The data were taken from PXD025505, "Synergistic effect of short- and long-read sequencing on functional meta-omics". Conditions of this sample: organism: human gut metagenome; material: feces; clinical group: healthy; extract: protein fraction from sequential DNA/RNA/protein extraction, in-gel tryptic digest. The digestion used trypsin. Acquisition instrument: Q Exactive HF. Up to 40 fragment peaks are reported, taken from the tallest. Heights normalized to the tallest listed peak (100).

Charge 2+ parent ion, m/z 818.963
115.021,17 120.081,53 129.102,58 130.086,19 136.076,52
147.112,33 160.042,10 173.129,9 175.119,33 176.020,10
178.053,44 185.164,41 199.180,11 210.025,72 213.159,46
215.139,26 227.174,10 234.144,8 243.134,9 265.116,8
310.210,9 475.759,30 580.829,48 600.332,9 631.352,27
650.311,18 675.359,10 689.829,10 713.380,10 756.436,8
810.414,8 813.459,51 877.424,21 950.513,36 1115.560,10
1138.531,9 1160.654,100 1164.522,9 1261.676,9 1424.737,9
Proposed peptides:
1. IVYTPLHGTGNIPVR | likely
2. IVYTPLHGTGNLPVR | long shot
Mass alone cannot separate the I and L versions.
Labelled peaks, assuming the first:
115.021,17(unassigned) 120.081,53(unassigned) 129.102,58(unassigned) 130.086,19(unassigned) 136.076,52(imm. Y)
147.112,33(unassigned) 160.042,10(unassigned) 173.129,9(unassigned) 175.119,33(y1) 176.020,10(unassigned)
178.053,44(unassigned) 185.164,41(a2) 199.180,11(unassigned) 210.025,72(unassigned) 213.159,46(b2)
215.139,26(unassigned) 227.174,10(unassigned) 234.144,8(unassigned) 243.134,9(unassigned) 265.116,8(internal-YT)
310.210,9(internal-IPV) 475.759,30(y9 2+) 580.829,48(y11 2+) 600.332,9(unassigned) 631.352,27(y12 2+)
650.311,18(unassigned) 675.359,10(unassigned) 689.829,10(unassigned) 713.380,10(unassigned) 756.436,8(y7)
810.414,8(unassigned) 813.459,51(y8) 877.424,21(unassigned) 950.513,36(y9) 1115.560,10(unassigned)
1138.531,9(unassigned) 1160.654,100(y11) 1164.522,9(unassigned) 1261.676,9(unassigned) 1424.737,9(unassigned)